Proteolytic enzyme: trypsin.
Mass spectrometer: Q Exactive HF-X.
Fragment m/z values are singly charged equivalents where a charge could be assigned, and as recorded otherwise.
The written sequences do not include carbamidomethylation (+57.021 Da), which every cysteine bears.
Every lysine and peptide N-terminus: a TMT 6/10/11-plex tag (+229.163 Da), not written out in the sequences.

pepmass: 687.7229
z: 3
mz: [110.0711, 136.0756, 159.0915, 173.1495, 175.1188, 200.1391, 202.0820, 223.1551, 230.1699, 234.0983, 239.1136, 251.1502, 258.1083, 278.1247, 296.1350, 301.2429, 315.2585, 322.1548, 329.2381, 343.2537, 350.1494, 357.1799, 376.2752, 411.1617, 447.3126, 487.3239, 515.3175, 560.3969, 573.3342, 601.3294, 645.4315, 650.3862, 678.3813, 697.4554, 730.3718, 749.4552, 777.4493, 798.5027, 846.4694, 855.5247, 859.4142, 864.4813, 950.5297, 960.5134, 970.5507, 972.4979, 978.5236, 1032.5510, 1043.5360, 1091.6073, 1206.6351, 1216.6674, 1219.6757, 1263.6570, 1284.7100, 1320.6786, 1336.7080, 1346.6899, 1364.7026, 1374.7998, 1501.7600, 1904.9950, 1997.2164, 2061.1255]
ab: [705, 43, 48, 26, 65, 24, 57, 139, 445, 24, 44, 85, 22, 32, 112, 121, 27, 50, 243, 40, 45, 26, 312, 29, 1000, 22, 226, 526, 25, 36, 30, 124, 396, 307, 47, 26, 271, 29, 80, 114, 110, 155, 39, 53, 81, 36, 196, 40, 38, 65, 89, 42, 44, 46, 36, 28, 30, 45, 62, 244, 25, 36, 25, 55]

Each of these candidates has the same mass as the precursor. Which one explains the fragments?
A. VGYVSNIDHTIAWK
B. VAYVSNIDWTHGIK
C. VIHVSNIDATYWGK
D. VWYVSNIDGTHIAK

Which one? D, VWYVSNIDGTHIAK. Matched b and y ion counts: 2 for A, 4 for B, 2 for C and 19 for D.

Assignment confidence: 99%
Fragment assignments: 376.28 = y1; 447.31 = y2; 560.40 = y3; 697.46 = y4; 798.50 = y5; 855.52 = y6; 970.55 = y7; 1284.71 = y10; 329.24 = b1; 515.32 = b2; 678.38 = b3; 777.45 = b4; 864.48 = b5; 978.52 = b6; 1091.61 = b7; 1206.64 = b8; 1263.66 = b9; 1364.70 = b10; 1501.76 = b11; 846.47 = b5-H2O; 960.51 = b6-H2O; 1346.69 = b10-H2O; 301.24 = a1; 487.32 = a2; 650.39 = a3; 749.46 = a4; 950.53 = a6; 1336.71 = a10; 202.08 = int SN; 223.16 = int HI-CO; 239.11 = int TH; 251.15 = int HI; 278.12 = int GTH-H2O; 296.14 = int GTH; 322.15 = int WY-CO; 350.15 = int WY; 411.16 = int DGTH; 110.07 = Imm-H; 136.08 = Imm-Y; 159.09 = Imm-W; 230.17 = tag ion